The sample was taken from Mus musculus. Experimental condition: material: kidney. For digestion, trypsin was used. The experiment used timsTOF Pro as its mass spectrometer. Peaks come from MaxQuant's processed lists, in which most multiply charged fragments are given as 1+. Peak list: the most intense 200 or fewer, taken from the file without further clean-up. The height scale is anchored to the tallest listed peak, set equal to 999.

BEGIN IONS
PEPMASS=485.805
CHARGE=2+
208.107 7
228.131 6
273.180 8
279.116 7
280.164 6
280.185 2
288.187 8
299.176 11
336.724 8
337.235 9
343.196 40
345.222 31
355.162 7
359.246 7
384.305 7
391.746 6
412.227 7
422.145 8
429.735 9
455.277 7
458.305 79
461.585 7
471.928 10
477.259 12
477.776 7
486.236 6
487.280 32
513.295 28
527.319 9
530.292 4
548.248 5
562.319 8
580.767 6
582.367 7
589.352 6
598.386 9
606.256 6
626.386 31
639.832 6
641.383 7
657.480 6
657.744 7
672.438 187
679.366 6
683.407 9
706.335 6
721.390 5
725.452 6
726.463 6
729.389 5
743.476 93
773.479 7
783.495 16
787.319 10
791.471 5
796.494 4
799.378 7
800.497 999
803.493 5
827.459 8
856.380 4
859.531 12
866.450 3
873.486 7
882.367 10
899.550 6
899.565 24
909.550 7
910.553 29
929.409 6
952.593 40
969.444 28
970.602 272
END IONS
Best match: AVGAK(+86.04)LGLR
Confidence in the match: fairly high
Formula: C43H79N13O12
Monoisotopic mass: 969.5971 Da
Matched intensity: 76%
Backbone bonds with an ion: 8 of 8
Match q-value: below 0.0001
Protein: NADH dehydrogenase [ubiquinone] 1 alpha subcomplex subunit 2 (Ndufa2, Q9CQ75)
Order taken from the database: none
Assigned peaks:
ion	m/z
y7	800.497
parent	970.602
y5	672.438
y6	743.476
y4	458.305
int. GAK(+86.04)	343.196
y3	345.222
b6	626.386
y8	899.565
b7	683.407
y5²⁺	336.724
b3	228.131
b8	796.494